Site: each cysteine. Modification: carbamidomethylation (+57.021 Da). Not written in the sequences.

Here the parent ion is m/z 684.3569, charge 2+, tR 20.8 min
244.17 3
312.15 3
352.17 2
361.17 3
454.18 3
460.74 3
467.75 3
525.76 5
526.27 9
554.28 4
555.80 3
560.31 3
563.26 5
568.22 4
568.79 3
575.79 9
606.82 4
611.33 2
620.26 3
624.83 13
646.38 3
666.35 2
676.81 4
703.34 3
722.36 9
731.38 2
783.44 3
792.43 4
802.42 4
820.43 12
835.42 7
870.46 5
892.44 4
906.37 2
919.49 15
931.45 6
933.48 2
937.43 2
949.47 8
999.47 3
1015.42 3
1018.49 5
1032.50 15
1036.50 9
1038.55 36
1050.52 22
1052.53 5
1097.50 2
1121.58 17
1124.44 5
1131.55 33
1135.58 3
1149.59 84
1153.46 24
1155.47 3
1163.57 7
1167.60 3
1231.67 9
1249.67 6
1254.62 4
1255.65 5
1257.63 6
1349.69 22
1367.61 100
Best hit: LSEPASHIGGTVVT
ID confidence: confident
Modifications: none
Precursor error: -7.3 ppm
Bonds covered: 12 of 13
Protein match: Amine oxidase (PDIGIT_LOCUS4924, A0A9W4U956)
Protein positions: 771-784
Precursor neutral mass: 1366.699 Da
Peak identities:
* 1149.59 = b12
* 1038.55 = y11
* 1131.55 = b12-H2O
* 1050.52 = b11
* 1032.50 = b11-H2O
* 624.83 = b13 2+
* 949.47 = b10
* 835.42 = b8
* 931.45 = b10-H2O
* 525.76 = b11 2+
* 870.46 = y9
* 892.44 = b9
* 1254.62 = y13
* 646.38 = y7
* 312.15 = b3-H2O
* 783.44 = y8
* 1167.60 = y12

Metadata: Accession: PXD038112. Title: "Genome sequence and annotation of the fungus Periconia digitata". Taxonomy: Periconia digitata. Sample details: strain: Y3 (CNCM I-4278); material: mycelium. The protein sample was treated with trypsin for digestion. Acquired on timsTOF Pro.